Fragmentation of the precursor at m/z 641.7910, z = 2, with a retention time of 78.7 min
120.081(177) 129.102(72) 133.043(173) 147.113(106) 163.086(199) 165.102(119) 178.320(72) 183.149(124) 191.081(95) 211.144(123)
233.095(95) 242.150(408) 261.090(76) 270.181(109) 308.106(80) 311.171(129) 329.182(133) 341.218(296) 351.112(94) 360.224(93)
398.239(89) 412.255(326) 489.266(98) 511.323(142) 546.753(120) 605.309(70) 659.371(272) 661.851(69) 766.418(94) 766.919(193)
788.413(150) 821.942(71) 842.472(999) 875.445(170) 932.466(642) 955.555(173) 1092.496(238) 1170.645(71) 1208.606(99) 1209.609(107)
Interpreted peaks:
120.081 → immonium F
129.102 → y1-18
133.043 → immonium C(cam)
147.113 → y1
163.086 → a1
191.081 → b1
351.112 → b2
360.224 → y3
489.266 → y4
546.753 → y10^2
659.371 → y6
788.413 → y7
875.445 → y8
932.466 → y9
1092.496 → y10
ID: [Carbamyl]-FC[Carbamidomethyl]GSEGLENVK
Assignment confidence: 0.85
Elemental formula: C53H83N15O20S
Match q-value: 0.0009
Measured neutral mass: 1281.567 Da
Order not shown by the fragments: G6-L7, N9-V10

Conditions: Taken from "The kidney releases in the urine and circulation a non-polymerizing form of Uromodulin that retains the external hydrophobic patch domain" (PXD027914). Enzymatic digestion was performed using trypsin. Dissociation method: HCD.